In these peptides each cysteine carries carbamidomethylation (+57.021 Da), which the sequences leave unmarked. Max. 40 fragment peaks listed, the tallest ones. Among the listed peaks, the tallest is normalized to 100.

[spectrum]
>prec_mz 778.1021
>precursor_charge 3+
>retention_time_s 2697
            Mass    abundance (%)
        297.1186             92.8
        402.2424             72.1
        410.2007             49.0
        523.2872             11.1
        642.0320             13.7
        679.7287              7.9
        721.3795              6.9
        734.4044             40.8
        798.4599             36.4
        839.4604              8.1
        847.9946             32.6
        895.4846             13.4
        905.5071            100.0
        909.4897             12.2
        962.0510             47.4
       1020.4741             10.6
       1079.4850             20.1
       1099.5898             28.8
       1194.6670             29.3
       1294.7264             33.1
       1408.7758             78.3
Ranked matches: {"(-17.03)-QGQLLDVKAGFFRNFLLPTGK": "probable, 90%"}
PTMs: cyclisation to pyroglutamate on the N-terminus
Chemical formula: C110H170N28O28
Precursor mass error: +4.5 ppm
Bonds covered: 8 of 20
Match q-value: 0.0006
Neutral mass: 2331.284 Da
Residues the ladder does not order: Q1-Q3, A9-L16, P18-K21
Peak assignments:
905.51 → y16++
297.12 → b3
402.24 → y4
410.20 → b4
962.05 → y17++
734.40 → y13++
798.46 → y14++
847.99 → y15++
909.49 → b16++
523.29 → b5

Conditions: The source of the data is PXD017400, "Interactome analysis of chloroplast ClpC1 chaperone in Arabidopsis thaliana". Biological source: Arabidopsis thaliana. Sample conditions: material: rosette leaf, StrepTactin affinity eluate. Protein cleavage by trypsin. The peptides were measured on Q Exactive.